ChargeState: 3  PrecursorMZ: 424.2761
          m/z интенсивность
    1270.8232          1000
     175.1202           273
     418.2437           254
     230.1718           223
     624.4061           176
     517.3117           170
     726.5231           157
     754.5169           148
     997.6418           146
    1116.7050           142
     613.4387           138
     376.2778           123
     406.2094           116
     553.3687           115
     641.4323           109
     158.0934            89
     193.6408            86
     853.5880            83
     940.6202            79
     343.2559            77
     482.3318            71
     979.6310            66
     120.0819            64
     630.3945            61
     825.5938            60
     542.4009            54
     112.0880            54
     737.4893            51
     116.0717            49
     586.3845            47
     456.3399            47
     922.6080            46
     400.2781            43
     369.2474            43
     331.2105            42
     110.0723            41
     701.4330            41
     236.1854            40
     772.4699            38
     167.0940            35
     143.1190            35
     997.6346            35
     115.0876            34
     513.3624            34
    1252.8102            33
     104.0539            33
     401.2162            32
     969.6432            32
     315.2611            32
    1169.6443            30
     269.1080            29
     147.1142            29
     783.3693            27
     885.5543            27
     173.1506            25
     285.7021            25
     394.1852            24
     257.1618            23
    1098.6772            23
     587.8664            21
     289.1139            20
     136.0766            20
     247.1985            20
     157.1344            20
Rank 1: [TMT6plex]-RLAALVSGVR
Estimated probability: 99%
Formula: C53[13C]4H104N17[15N]O14; Precursor mass error: -1.5 ppm; Share of listed intensity explained: 73%; Bond coverage: 9 of 9; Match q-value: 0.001
Identified fragments: 1270.8232 [p]; 175.1202 [y1]; 418.2437 [y4]; 230.1718 [intact tag]; 624.4061 [b4-NH3]; 517.3117 [y5]; 726.5231 [a5]; 754.5169 [b5]; 613.4387 [a4]; 553.3687 [b3-NH3]; 641.4323 [b4]; 158.0934 [y1-NH3]; 193.6408 [b1++]; 853.5880 [b6]; 940.6202 [b7]; 482.3318 [b2-NH3]; 979.6310 [b8-H2O]; 630.3945 [y6]; 825.5938 [a6]; 542.4009 [a3]; 112.0880 [imm(R-NH3)]; 737.4893 [b5-NH3]; 922.6080 [b7-H2O]; 369.2474 [b5-NH3++]; 331.2105 [y3]; 701.4330 [y7]; 772.4699 [y8]; 997.6346 [b8]; 401.2162 [y4-NH3]; 969.6432 [a8]; 885.5543 [y9]; 285.7021 [b3++]; 257.1618 [y2-NH3]

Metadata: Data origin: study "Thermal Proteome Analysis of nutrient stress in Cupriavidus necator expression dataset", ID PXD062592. The origin of the sample is Cupriavidus necator H16. Sample details: strain: H16; material: cells. Digest: trypsin. Spectra were acquired on Q Exactive. Where isotope peaks gave a fragment's charge, it was converted to its singly charged m/z.